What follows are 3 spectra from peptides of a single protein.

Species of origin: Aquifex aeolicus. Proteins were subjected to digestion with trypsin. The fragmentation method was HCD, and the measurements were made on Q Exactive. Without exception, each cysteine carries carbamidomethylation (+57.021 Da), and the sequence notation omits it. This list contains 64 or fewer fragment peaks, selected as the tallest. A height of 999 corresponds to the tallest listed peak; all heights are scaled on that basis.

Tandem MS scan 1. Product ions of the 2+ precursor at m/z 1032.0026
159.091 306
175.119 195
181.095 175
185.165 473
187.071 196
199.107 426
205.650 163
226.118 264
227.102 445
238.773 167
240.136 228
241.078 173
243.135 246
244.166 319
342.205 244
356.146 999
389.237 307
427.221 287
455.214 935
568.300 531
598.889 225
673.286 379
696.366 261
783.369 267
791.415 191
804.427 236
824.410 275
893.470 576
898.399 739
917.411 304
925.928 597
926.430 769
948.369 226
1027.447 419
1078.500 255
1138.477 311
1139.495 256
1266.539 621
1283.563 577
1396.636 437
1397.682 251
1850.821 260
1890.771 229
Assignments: 389.237 [y3 +LEK], 783.369 [y6 +CSF], 898.399 [y7 +N(deam)], 1027.447 [y8 +E], 1283.563 [y10 +QQ], 1396.636 [y11 +I], 1850.821 [y15], 925.928 [y15++], 568.300 [b5], 1138.477 [y9-NH3], 1266.539 [y10-NH3], 917.411 [y15-NH3++], 185.165 [a2], 342.205 [int(EVI)], 356.146 [int(PEE)], 455.214 [int(PEEV)], 926.430 [y15++ 13C]
Best hit: VIPEEVIQQEN(deam)CSFLEK (0.99)

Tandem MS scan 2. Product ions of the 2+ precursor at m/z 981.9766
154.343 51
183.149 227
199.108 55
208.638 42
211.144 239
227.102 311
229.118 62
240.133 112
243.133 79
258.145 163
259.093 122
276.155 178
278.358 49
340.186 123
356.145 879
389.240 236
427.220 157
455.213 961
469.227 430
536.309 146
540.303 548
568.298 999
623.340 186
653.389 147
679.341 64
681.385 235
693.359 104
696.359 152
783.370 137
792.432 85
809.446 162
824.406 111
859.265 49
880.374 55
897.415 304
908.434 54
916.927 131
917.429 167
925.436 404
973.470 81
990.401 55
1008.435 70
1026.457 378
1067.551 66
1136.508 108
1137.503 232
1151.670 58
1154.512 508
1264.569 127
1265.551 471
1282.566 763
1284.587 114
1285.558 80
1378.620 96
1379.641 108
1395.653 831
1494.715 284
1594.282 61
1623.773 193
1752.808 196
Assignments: 276.155 [y2 +EK], 389.240 [y3 +L], 536.309 [y4 +F], 623.340 [y5 +S], 783.370 [y6 +C], 897.415 [y7 +N], 1026.457 [y8 +E], 1154.512 [y9 +Q], 1282.566 [y10 +Q], 1395.653 [y11 +I], 1494.715 [y12 +V], 1623.773 [y13 +E], 1752.808 [y14 +E], 925.436 [y15++ +P], 211.144 [b2 +IP], 340.186 [b3 +E], 469.227 [b4 +E], 568.298 [b5 +V], 681.385 [b6 +I], 809.446 [b7 +Q], 258.145 [y2-H2O], 1008.435 [y8-H2O], 1136.508 [y9-H2O], 1264.569 [y10-H2O], 1265.551 [y10-NH3], 1378.620 [y11-NH3], 916.927 [y15-NH3++], 183.149 [a2], 540.303 [a5], 653.389 [a6], 973.470 [p-NH3++], 199.108 [int(PE-CO)], 227.102 [int(PE)], 229.118 [int(EV)], 243.133 [int(LE)], 259.093 [int(EE)], 356.145 [int(PEE)], 455.213 [int(PEEV)], 696.359 [int(PEEVIQ)], 917.429 [y15-NH3++ 13C]
Best hit: IPEEVIQQENCSFLEK (0.99)

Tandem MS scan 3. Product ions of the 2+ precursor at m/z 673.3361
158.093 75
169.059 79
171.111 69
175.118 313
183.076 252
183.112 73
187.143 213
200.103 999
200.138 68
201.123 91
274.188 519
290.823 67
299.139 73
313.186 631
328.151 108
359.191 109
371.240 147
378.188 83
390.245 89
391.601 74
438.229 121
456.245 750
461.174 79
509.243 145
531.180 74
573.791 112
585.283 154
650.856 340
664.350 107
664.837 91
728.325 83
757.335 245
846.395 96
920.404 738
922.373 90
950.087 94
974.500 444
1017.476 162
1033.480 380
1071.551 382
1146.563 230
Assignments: 359.191 [y3 +PDK], 456.245 [y4 +P], 585.283 [y5 +E], 757.335 [y7 +GD], 920.404 [y8 +Y], 1033.480 [y9 +I], 1146.563 [y10 +L], 573.791 [y10++], 200.103 [b2 +AQ], 313.186 [b3 +L], 438.229 [y4-H2O], 183.076 [b2-NH3]
Best hit: AQLIYGDEPPDK (0.99)

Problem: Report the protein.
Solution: Putative arsenical pump-driving ATPase 1 (arsA1, O66908).

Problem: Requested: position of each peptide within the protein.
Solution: VIPEEVIQQENCSFLEK (251-267), IPEEVIQQENCSFLEK (252-267), AQLIYGDEPPDK (308-319).

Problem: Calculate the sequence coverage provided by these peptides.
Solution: 29 of the 396 residues, or 7%.